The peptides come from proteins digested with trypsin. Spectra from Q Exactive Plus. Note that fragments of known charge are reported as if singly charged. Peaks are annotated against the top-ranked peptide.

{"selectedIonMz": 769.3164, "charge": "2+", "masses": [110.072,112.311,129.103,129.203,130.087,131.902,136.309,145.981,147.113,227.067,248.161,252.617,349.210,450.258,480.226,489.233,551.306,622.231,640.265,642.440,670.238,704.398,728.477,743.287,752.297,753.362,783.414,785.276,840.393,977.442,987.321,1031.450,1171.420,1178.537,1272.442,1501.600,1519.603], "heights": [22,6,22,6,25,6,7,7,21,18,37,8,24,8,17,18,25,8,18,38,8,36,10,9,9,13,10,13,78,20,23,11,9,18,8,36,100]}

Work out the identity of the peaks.
ion	m/z
y(1) +K	147.113
y(2) +T	248.161
y(3) +T	349.210
y(4) +T	450.258
y(5) +T	551.306
y(7) +SD	753.362
y(8) +S	840.393
y(9) +H	977.442
y(9)^2	489.233
y(11) +NS	1178.537
b(7)	785.276
b(9) +SD	987.321
y(1)-H2O	129.103
y(1)-NH3	130.087
y(9)-H2O^2	480.226
b(2)-H2O	227.067
b(11)-H2O	1171.420
b(12)-H2O	1272.442
immonium H	110.072

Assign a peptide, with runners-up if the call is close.
(ac)-SDDNSHSSDTTTTK [99%]

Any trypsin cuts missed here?
No missed sites.